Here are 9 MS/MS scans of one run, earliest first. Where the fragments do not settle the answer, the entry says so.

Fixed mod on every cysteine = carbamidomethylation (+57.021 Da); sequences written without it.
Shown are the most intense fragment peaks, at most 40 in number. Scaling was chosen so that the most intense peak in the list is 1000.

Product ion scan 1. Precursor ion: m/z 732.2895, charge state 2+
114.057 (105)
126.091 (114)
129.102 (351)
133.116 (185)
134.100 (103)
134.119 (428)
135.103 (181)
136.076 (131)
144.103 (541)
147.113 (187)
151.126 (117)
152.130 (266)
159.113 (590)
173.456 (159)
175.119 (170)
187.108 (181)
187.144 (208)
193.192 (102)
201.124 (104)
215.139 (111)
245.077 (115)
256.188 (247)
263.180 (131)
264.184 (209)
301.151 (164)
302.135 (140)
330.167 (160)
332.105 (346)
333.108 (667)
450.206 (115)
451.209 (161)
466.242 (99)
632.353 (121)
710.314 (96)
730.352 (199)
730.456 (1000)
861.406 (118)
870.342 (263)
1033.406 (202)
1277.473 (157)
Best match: SVDEYCEDQYR
Confidence in the match: 0.99
Modifications: only the fixed ones
Elemental formula: C60H86N16O25S
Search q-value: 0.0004
Identified fragments: {"136.08": "imm. Y", "159.11": "a2+", "175.12": "y1+", "187.11": "b2+", "302.14": "b3+", "466.24": "y3+", "710.31": "y5+", "870.34": "y6+", "1033.41": "y7+", "1277.47": "y9+"}

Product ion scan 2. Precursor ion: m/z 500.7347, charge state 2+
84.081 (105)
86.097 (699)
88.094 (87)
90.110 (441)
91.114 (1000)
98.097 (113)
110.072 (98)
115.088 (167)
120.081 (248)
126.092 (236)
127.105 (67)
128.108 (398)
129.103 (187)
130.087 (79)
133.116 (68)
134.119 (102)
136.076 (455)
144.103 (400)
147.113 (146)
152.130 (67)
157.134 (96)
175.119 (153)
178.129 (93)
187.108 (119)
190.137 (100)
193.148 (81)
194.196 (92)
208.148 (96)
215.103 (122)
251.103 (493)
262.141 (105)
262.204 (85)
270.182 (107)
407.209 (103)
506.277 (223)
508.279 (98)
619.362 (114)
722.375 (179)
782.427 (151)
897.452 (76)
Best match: DYDVFVDK
Confidence in the match: 0.98
Modifications: none
Elemental formula: C46H65N9O16
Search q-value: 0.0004
Identified fragments: {"84.08": "imm. K-NH3", "120.08": "imm. F", "129.10": "y1-H2O+", "130.09": "y1-NH3+", "136.08": "imm. Y", "147.11": "y1+", "251.10": "a2+", "262.14": "y2+", "508.28": "y4+", "722.38": "y6+"}

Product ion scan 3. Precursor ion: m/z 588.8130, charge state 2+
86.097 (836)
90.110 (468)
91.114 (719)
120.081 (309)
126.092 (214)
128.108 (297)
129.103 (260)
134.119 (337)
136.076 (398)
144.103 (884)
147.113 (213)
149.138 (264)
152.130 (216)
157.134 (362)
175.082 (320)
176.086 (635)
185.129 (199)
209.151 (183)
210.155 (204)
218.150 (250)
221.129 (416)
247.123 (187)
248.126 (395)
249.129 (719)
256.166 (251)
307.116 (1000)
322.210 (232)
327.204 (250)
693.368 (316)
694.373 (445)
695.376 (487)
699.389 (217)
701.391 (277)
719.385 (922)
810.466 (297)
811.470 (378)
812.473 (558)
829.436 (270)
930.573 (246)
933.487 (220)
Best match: AIAAMPVGGSFR
Confidence in the match: 0.90
Modifications: none
Elemental formula: C52H85N15O14S
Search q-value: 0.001
Identified fragments: {"86.10": "imm. L/I", "120.08": "imm. F", "157.13": "a2+", "185.13": "b2+", "256.17": "b3+", "327.20": "b4+", "693.37": "b8-H2O+", "719.39": "y7+"}

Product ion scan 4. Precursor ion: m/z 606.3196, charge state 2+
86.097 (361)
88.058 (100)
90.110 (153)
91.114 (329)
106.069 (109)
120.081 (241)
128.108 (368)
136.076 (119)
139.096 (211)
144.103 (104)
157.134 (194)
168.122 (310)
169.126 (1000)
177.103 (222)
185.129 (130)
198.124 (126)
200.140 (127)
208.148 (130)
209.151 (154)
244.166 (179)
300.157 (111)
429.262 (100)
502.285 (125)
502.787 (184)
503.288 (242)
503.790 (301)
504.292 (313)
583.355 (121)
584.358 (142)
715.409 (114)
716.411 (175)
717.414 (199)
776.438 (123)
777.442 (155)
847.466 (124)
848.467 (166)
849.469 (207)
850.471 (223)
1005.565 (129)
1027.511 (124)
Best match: IADYLEFVNK
Confidence in the match: 0.60
Identified fragments: {"86.10": "imm. L/I", "120.08": "imm. F", "136.08": "imm. Y", "157.13": "a2+", "185.13": "b2+", "300.16": "b3+", "1027.51": "y8+"}

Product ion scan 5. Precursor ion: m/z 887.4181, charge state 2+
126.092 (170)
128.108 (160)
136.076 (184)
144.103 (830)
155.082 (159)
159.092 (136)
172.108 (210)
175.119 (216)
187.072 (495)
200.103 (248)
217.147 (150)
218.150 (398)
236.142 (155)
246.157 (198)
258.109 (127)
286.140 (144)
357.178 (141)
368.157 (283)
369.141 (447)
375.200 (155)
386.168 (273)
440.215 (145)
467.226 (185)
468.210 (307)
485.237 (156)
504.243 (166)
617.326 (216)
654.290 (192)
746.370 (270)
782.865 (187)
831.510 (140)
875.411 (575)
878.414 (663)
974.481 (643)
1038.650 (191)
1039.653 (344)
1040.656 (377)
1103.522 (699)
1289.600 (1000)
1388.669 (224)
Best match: QAGEVWEVEEIEEAR
Confidence in the match: 0.99
Modifications: none
Elemental formula: C76H116N20O29
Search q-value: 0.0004
Identified fragments: {"159.09": "imm. W", "172.11": "a2+", "175.12": "y1+", "187.07": "int. GE", "200.10": "b2+", "246.16": "y2+", "258.11": "int. AGE", "286.14": "int. GEV", "357.18": "int. AGEV", "368.16": "b4-H2O+", "369.14": "b4-NH3+", "375.20": "y3+", "386.17": "b4+", "467.23": "b5-H2O+", "468.21": "b5-NH3+", "485.24": "b5+", "504.24": "y4+", "617.33": "y5+", "654.29": "b6-NH3+", "746.37": "y6+", "875.41": "y7+", "878.41": "prec-H2O++", "974.48": "y8+", "1103.52": "y9+", "1289.60": "y10+", "1388.67": "y11+"}

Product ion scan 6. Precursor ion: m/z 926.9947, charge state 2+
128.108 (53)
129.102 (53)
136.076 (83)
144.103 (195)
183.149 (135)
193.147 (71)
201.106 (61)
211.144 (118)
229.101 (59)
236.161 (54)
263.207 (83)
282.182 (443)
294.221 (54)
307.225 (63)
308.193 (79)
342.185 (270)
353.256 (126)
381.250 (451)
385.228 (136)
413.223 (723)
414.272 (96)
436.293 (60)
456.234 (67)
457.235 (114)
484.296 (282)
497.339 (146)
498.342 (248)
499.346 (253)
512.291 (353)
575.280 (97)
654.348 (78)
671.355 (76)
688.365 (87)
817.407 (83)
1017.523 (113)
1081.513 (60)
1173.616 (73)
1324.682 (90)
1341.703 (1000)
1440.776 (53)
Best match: MPIAVPAGVTVEIAENNK
Confidence in the match: 0.99
Modifications: none
Elemental formula: C81H137N21O26S
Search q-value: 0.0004
Identified fragments: {"129.10": "y1-H2O+", "183.15": "int. PI-CO", "201.11": "a2+", "211.14": "int. PI", "229.10": "b2+", "282.18": "int. PIA", "342.19": "b3+", "381.25": "int. PIAV", "385.23": "a4+", "413.22": "b4+", "484.30": "a5+", "512.29": "b5+", "575.28": "y5+", "671.36": "y13++", "688.37": "y6+", "817.41": "y7+", "1017.52": "y9+", "1173.62": "y11+", "1324.68": "y13-NH3+", "1341.70": "y13+", "1440.78": "y14+"}

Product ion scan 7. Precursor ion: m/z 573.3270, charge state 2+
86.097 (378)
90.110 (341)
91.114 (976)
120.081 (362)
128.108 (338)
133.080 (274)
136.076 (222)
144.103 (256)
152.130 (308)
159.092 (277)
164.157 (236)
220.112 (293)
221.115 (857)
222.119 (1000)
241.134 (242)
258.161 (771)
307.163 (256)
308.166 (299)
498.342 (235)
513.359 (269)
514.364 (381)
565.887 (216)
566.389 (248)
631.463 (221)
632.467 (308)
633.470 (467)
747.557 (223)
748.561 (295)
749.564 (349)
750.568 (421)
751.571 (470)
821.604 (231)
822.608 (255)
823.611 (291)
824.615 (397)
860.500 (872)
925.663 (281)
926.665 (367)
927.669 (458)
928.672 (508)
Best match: WVSFQPLLR
Confidence in the match: 0.90
Modifications: none
Elemental formula: C56H84N14O12
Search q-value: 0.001
Identified fragments: {"86.10": "imm. L/I", "120.08": "imm. F", "159.09": "imm. W", "258.16": "a2+", "498.34": "y4+", "860.50": "y7+"}

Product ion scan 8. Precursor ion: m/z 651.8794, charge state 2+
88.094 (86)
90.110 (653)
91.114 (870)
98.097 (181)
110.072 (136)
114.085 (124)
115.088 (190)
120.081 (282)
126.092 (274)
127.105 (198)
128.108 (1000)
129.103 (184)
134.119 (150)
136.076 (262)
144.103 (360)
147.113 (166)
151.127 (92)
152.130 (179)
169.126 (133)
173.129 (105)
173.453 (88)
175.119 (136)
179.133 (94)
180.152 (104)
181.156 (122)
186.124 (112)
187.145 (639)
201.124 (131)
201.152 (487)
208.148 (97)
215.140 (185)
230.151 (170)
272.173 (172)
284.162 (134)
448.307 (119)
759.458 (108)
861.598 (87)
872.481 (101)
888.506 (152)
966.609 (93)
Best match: LSTLESILVAEK
Confidence in the match: 0.90
Modifications: none
Elemental formula: C58H103N13O20
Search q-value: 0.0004
Identified fragments: {"129.10": "y1-H2O+", "147.11": "y1+", "173.13": "a2+", "201.12": "b2+", "284.16": "b3-H2O+", "759.46": "y7+", "888.51": "y8+"}

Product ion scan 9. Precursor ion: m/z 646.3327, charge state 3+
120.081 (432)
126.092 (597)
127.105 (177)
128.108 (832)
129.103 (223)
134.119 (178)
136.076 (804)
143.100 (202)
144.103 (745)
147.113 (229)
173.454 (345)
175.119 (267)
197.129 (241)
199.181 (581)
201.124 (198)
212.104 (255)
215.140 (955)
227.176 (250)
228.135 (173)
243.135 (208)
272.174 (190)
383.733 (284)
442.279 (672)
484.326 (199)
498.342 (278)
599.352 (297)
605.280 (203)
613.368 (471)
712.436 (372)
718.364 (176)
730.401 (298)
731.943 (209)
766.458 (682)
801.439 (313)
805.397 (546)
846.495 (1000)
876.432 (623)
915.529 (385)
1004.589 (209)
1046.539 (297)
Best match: INSVLNSYGIASIEEAEK
Confidence in the match: 0.90
Modifications: none
Elemental formula: C84H137N21O31
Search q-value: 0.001
Identified fragments: {"129.10": "y1-H2O+", "136.08": "imm. Y", "147.11": "y1+", "228.14": "b2+", "605.28": "y5+", "718.36": "y6+", "805.40": "y7+", "876.43": "y8+", "1046.54": "y10+"}

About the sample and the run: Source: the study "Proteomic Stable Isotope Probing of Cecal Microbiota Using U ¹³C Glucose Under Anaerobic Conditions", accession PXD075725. Recorded for this sample: organism: mouse cecal microbiota; treatment: 100% U-13C glucose labelling; medium: deoxygenated M9 medium with 0.3 g/L sodium thioglycolate; setting: anaerobic incubation. Peptides were produced with trypsin as the protease. Fragmentation by HCD; spectra measured on Orbitrap Fusion Lumos.